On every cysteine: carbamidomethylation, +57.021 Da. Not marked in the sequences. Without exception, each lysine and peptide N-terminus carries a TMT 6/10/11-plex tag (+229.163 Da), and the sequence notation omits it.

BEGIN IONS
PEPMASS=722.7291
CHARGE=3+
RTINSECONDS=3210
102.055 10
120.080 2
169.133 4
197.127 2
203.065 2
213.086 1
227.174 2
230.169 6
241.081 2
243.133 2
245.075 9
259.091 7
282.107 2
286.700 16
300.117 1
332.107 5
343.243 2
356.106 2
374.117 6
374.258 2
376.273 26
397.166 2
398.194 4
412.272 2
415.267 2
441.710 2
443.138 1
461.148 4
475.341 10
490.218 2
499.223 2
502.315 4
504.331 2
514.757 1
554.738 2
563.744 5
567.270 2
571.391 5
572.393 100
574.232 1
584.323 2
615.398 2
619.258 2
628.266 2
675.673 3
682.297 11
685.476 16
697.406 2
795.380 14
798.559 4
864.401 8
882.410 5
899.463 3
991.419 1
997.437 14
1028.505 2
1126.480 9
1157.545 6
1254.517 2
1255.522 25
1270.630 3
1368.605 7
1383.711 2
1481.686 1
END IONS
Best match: S[+79.9663]LGDLSDEELLLPVK (99%)
PTMs: phosphorylation on S1
Precursor error: +0.8 ppm
Share of listed intensity explained: 87%
Bonds covered: 13 of 14
Protein: Titin isoform X1 (ttn.1, A0AC58GHJ4)
Residues: 26428-26442
Organism: Danio rerio
Neutral mass: 2165.165 Da
Order not fixed by the main ion series: L2-G3
Peak assignments:
102.055,immonium E
169.133,internal PV-CO
197.127,internal PV
203.065,internal SD
227.174,internal LL
230.169,tag ion
241.081,internal EE-H2O
243.133,internal EL
245.075,internal DE
259.091,internal EE
286.700,y3++
332.107,internal SDE
343.243,y4++
356.106,internal DEE-H2O
374.117,internal DEE
376.273,y1
397.166,b1
412.272,b2-H3PO4
461.148,internal SDEE
475.341,y2
567.270,b3
572.393,y3
584.323,b4-H3PO4
682.297,b4
685.476,y4
697.406,b5-H3PO4
795.380,b5
798.559,y5
864.401,b6-H2O
882.410,b6
899.463,b7-H3PO4
997.437,b7
1028.505,b8-H3PO4
1126.480,b8
1157.545,b9-H3PO4
1255.522,b9
1270.630,b10-H3PO4
1368.605,b10
1383.711,b11-H3PO4
1481.686,b11

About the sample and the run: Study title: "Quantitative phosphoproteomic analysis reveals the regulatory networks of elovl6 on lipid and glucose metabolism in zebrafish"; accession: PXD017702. The sample was taken from Danio rerio. Sample details: material: liver; extract: IMAC phosphopeptide enrichment; tmt mix: wild type and elovl6 knockout livers. The protease here was trypsin. Instrument used: Q Exactive Plus. Fragmentation used: HCD.